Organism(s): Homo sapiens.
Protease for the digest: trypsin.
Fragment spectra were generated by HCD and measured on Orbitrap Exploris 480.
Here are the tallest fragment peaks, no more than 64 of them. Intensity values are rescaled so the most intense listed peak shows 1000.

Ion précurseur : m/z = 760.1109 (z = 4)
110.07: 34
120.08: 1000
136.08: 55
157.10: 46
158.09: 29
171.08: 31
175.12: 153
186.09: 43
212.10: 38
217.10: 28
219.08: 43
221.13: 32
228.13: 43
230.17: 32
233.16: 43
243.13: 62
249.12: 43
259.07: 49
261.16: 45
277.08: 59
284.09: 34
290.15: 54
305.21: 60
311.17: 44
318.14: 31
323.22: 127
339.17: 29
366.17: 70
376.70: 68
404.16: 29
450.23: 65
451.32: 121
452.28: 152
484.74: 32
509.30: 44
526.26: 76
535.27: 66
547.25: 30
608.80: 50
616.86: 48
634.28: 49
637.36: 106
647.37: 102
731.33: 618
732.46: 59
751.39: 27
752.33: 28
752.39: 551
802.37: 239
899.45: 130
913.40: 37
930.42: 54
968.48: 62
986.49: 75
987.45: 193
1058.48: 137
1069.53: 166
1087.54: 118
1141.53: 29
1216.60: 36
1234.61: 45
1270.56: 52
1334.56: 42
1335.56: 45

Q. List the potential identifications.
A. {"[+304.2071]-FGQDFSTFLEAGVEM[+15.9949]AGQAPSQEDR": "confident"}

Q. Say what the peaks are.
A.
120.08,F immonium
157.10,int(GV)
158.09,y(1)-NH3
175.12,y(1)
186.09,int(GQ)
219.08,int(M[+15.9949]A)
221.13,int(TF-CO)
228.13,int(AGV)
233.16,int(FL-CO)
243.13,int(LE)
249.12,int(TF)
259.07,int(EM[+15.9949]-H2O)
261.16,int(FL)
277.08,int(EM[+15.9949])
290.15,y(2)
305.21,tag ion
366.17,y(6)^2
404.16,int(M[+15.9949]AGQ)
452.28,b(1)
509.30,b(2)
547.25,y(4)
634.28,y(5)
637.36,b(3)
731.33,y(6)
752.39,b(4)
802.37,y(7)
899.45,b(5)
913.40,y(8)-NH3
930.42,y(8)
968.48,b(6)-H2O
986.49,b(6)
987.45,y(9)
1058.48,y(10)
1069.53,b(7)-H2O
1087.54,b(7)
1141.53,y(11)-CH4SO
1216.60,b(8)-H2O
1234.61,b(8)
1270.56,y(12)-CH4SO
1334.56,y(12)
1335.56,y(12)+i

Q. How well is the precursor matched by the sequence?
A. Theoretical m/z 760.1097; mass error +1.6 ppm.